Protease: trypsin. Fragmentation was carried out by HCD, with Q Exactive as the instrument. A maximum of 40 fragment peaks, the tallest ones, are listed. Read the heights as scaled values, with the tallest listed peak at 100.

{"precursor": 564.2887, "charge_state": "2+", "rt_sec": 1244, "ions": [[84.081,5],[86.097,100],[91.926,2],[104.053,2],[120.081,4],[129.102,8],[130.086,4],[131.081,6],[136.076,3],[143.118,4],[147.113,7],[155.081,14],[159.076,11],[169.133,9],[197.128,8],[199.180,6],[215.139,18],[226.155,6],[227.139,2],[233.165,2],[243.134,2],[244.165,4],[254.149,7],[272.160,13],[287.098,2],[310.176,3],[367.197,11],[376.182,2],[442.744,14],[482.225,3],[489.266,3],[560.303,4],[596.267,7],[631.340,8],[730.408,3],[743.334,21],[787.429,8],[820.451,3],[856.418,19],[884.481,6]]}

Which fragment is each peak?
* 147.113 = y(1) +K
* 310.176 = y(2) +Y
* 367.197 = y(3) +G
* 482.225 = y(4) +D
* 596.267 = y(5) +N
* 743.334 = y(6) +F
* 856.418 = y(7) +I
* 159.076 = b(2) +TG
* 272.160 = b(3) +I
* 129.102 = y(1)-H2O
* 130.086 = y(1)-NH3
* 254.149 = b(3)-H2O
* 131.081 = a(2)
* 244.165 = a(3)
* 287.098 = internal NDG
* 84.081 = imm(K-NH3)
* 86.097 = imm(L/I)
* 120.081 = imm(F)
* 136.076 = imm(Y)

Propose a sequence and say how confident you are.
TGIIFNDGYK (confidence 0.99)
Probably mixed in: ELPGVAALNDK, 2+, precursor 563.81. Ions: b(2) 243.134, y(3) 376.182, y(4) 489.266, y(5) 560.303, y(6) 631.340, y(7) 730.408, y(8) 787.429, y(9) 884.481